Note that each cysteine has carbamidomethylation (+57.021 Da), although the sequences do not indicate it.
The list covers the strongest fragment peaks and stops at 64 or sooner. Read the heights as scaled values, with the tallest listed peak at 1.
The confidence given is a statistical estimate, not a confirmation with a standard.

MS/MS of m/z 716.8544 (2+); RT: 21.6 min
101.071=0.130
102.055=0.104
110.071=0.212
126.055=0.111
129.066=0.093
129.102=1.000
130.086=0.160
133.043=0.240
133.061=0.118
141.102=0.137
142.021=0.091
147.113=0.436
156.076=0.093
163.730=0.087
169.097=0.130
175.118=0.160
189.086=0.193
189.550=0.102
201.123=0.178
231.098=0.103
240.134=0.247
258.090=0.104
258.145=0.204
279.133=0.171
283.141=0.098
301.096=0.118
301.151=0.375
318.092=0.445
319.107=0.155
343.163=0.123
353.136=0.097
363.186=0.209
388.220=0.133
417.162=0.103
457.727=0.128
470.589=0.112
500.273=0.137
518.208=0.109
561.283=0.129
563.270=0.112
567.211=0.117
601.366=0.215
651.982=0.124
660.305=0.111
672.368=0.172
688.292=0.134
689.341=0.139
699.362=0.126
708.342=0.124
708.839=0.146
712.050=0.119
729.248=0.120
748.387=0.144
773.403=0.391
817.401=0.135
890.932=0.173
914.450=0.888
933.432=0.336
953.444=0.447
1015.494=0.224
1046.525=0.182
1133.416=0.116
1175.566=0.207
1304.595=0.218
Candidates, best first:
  KEEICPLAESEK (99%)
PTMs: only the fixed ones | Chemical formula: C60H101N15O23S | Calculated monoisotopic mass: 1431.6915 Da | Error: +1.9 ppm | Share of listed intensity explained: 38% | Bond coverage: 8 of 11 | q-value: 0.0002 | Measured neutral mass: 1431.694 Da
Peak identities: 102.055 = imm E, 129.102 = y1-H2O, 130.086 = y1-NH3, 133.043 = imm C(cam), 147.113 = y1, 240.134 = b2-H2O, 258.145 = b2, 363.186 = y3, 417.162 = internal AESE, 500.273 = b4, 563.270 = y5, 660.305 = b5, 708.342 = precursor-NH3++, 708.839 = precursor-NH3++ isotope, 773.403 = y7, 933.432 = y8, 1046.525 = y9, 1175.566 = y10, 1304.595 = y11

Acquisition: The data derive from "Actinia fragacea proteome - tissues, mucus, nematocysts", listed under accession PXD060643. The sample material stems from Actinia fragacea. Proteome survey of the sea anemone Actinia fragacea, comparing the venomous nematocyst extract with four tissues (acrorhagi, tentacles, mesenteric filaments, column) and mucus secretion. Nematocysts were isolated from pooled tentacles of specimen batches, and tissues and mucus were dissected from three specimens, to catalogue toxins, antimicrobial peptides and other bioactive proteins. The sample: extract: SDT buffer protein extract, trypsin digest. Protein digestion was performed with trypsin. Instrument used: Q Exactive HF.